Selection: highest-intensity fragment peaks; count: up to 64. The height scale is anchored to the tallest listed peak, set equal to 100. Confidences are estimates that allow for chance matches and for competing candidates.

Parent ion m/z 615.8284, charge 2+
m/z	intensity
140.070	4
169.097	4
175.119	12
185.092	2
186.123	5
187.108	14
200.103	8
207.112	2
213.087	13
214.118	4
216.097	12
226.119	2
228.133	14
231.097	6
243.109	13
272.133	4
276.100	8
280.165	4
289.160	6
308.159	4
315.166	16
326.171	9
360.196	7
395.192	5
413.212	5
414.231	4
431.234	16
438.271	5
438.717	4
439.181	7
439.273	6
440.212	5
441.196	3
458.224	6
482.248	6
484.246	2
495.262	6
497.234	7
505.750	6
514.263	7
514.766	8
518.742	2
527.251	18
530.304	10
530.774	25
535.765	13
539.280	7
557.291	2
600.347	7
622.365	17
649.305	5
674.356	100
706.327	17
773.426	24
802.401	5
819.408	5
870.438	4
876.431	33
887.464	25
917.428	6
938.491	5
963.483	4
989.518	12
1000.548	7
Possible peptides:
* ETLNVGSVAAGGR (99%)
Modified residues: none
Molecular formula: C50H87N17O19
Intensity explained: 52%
Cleavages seen: 9 of 12
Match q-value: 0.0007
Measured neutral mass: 1229.642 Da
Ions assigned: [(169.097, "internal-SV-H2O"), (175.119, "y(1)"), (186.123, "internal-NV-CO"), (187.108, "internal-SV"), (200.103, "internal-AAG"), (213.087, "b(2)-H2O"), (214.118, "internal-NV"), (228.133, "internal-LN"), (231.097, "b(2)"), (272.133, "y(3)-NH3"), (289.160, "y(3)"), (315.166, "internal-GSVA"), (326.171, "b(3)-H2O"), (360.196, "y(4)"), (431.234, "y(5)"), (440.212, "b(4)-H2O"), (441.196, "b(4)-NH3"), (458.224, "b(4)"), (530.304, "y(6)"), (539.280, "b(5)-H2O"), (557.291, "b(5)"), (674.356, "y(8)"), (773.426, "y(9)"), (870.438, "y(10)-NH3"), (887.464, "y(10)"), (1000.548, "y(11)")]

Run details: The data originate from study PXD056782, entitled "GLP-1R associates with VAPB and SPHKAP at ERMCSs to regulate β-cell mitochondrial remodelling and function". Material from Rattus norvegicus was analysed. Sample conditions: material: beta cell line (insulinoma cells); extract: anti-FLAG co-immunoprecipitate, on-bead tryptic digest. The protease used was trypsin. Data were collected with HCD fragmentation on Q Exactive.